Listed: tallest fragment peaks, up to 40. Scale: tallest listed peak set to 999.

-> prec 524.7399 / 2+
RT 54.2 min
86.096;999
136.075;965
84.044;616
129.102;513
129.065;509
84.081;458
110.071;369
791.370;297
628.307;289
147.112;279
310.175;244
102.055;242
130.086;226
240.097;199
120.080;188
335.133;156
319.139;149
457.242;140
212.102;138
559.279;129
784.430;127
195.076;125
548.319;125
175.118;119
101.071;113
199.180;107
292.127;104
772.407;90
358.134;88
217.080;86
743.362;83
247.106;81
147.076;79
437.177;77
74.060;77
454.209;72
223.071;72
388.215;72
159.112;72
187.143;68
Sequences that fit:
  EQYGNFYK (near certain)
Mods: none | Theoretical neutral mass: 1047.4662 Da | Bonds covered: 5 of 7 | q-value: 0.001
Labelled peaks: imm(E-H2O) at 84.044 | imm(K-NH3) at 84.081 | imm(Q) at 101.071 | a1 at 102.055 | imm(F) at 120.080 | y1-H2O at 129.102 | y1-NH3 at 130.086 | imm(Y) at 136.075 | y1 at 147.112 | b2-H2O at 240.097 | y2 at 310.175 | int. GNF at 319.139 | int. YGN at 335.133 | y3 at 457.242 | y5 at 628.307 | y6 at 791.370

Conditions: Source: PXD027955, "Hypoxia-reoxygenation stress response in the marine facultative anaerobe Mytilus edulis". Source organism: Mytilus edulis. Sample details: material: digestive gland mitochondria; extract: phosphoprotein enrichment; treatment: hypoxia-reoxygenation (10 min anoxia, 15 min reoxygenation). Proteolytic enzyme: trypsin. Instrument used: Q Exactive.